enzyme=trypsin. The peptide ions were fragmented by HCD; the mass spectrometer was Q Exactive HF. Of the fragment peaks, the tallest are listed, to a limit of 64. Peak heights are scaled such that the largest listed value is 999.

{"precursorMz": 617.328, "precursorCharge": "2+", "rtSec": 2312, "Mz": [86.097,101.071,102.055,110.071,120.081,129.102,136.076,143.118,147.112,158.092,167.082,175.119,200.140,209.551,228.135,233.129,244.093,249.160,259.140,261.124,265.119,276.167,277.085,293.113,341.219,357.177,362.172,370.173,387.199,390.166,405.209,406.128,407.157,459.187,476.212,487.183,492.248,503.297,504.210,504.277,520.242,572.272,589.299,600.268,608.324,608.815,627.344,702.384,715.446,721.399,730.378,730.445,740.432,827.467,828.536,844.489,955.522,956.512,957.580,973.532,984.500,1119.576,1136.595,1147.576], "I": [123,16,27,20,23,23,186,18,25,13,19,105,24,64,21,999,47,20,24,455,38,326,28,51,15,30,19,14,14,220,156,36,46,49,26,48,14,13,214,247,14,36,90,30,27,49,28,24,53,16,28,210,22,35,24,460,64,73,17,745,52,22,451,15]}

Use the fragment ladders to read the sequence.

Neutral precursor mass: 1232.641 Da, from m/z 617.328 at charge 2+.

Reading the y ions from the C-terminus, with water plus a proton (19.018) as the start:
y1 175.119: +156.101 = R
y2 276.167: +101.048 = T
y3 405.209: +129.042 = E
y4 504.277: +99.068 = V
y6 730.445: +226.168 = a gap consistent with L/I + L/I
y7 844.489: +114.044 = N
y8 973.532: +129.043 = E
y9 1136.595: +163.063 = Y
Delta (MH+ - last y): 97.05 = P

From a start of one proton (1.007), the b ions read from the N-terminal end:
b2 261.124: +260.117 = a gap (could be L/I + M(+15.99), or P + Y, in either order)
b3 390.166: +129.042 = E
b4 504.210: +114.044 = N
b6 730.378: +226.168 = a gap consistent with L/I + L/I

Putting the steps together: PYEN(226.168 Da)VETR. This is not a full sequence.

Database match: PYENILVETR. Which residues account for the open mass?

Gap 226.168 -> IL (226.168)
Total: 1232.640 Da calculated, 1232.641 Da from the precursor.

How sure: 99%
Annotation: [(175.119, "y1"), (276.167, "y2"), (405.209, "y3"), (504.277, "y4"), (730.445, "y6"), (844.489, "y7"), (973.532, "y8"), (1136.595, "y9"), (261.124, "b2"), (390.166, "b3"), (504.210, "b4"), (730.378, "b6"), (158.092, "y1-NH3"), (259.140, "y2-NH3"), (387.199, "y3-H2O"), (827.467, "y7-NH3"), (955.522, "y8-H2O"), (956.512, "y8-NH3"), (1119.576, "y9-NH3"), (487.183, "b4-NH3"), (600.268, "b5-NH3"), (233.129, "a2"), (362.172, "a3"), (476.212, "a4"), (702.384, "a6"), (608.324, "prec-H2O++"), (608.815, "prec-NH3++"), (200.140, "NI-CO internal"), (228.135, "NI internal"), (244.093, "EN internal"), (265.119, "YE-CO internal"), (293.113, "YE internal"), (341.219, "NIL internal"), (357.177, "ENI internal"), (407.157, "YEN internal"), (520.242, "YENI internal"), (86.097, "imm(L/I)"), (102.055, "imm(E)"), (136.076, "imm(Y)")]
Further peaks fit a co-eluting peptide: M(+15.99)EEIVIVSAAR [z=2] - b2 277.085, b3 406.128, y5 503.297, y7 715.446, y8 828.536